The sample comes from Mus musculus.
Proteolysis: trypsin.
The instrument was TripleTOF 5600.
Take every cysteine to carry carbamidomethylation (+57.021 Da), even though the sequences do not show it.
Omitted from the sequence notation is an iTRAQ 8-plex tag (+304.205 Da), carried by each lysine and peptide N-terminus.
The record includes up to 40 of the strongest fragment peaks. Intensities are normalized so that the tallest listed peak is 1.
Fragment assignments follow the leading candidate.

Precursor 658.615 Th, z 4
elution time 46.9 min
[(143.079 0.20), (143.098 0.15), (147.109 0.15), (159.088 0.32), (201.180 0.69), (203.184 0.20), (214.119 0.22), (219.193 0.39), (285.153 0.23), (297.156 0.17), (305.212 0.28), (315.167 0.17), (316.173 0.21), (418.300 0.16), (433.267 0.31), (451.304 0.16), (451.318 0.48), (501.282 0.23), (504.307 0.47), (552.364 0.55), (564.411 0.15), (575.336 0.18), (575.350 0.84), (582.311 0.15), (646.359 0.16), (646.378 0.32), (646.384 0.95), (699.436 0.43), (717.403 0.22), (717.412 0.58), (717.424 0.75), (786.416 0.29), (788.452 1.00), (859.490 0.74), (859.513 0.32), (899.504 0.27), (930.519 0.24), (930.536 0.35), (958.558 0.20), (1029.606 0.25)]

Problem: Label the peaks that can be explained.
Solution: 451.318 (y1), 552.364 (y2), 699.436 (y3), 958.558 (y6), 433.267 (b1), 504.307 (b2), 575.350 (b3), 646.384 (b4), 717.424 (b5), 788.452 (b6), 859.490 (b7), 930.536 (b8), 214.119 (int AAA), 285.153 (int AAAA), 315.167 (int AAAT), 305.212 (whole tag)

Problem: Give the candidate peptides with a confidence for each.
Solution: {"QAAAAAAAAAATAAWTGTTFTK": 0.99}

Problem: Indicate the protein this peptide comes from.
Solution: Zinc finger RNA-binding protein (Zfr, O88532), residues 289 to 310.

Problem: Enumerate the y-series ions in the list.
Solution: y1, y2, y3 and y6.

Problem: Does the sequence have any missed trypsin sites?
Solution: No, none.

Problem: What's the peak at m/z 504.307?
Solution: Assignment for m/z 504.307: b2, i.e. the first 2 residues (QA), charge 1+.